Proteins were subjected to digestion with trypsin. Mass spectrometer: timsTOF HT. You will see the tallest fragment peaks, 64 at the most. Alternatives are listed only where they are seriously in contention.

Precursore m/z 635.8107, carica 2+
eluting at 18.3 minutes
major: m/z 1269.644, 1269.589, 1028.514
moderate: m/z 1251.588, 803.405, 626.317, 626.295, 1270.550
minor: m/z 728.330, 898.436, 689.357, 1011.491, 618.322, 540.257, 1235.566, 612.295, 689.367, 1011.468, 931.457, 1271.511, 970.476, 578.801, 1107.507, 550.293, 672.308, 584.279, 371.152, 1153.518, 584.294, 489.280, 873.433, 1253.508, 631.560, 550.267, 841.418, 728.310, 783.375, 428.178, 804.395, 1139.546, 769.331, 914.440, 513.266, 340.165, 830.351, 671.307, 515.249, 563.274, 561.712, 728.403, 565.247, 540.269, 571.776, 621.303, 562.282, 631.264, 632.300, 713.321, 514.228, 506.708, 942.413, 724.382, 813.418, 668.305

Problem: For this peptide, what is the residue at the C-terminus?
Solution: That is arginine (R).

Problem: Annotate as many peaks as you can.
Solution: y4 = 489.280, y5 = 618.322, y6 = 689.357, y7 = 803.405, y8 = 931.457, y9 = 1028.514, y10^2 = 571.776, b3 = 340.165, y8-17 = 914.440, y9-17 = 1011.491, y10-17^2 = 563.274, b5-17 = 565.247

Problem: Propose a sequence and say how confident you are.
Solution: QNPQNAESINR (very strong, 99%)

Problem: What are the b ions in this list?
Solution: b3.

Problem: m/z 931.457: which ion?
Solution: The ion observed at m/z 931.457 is y8. It represents the last 8 residues (QNAESINR), charge 1+.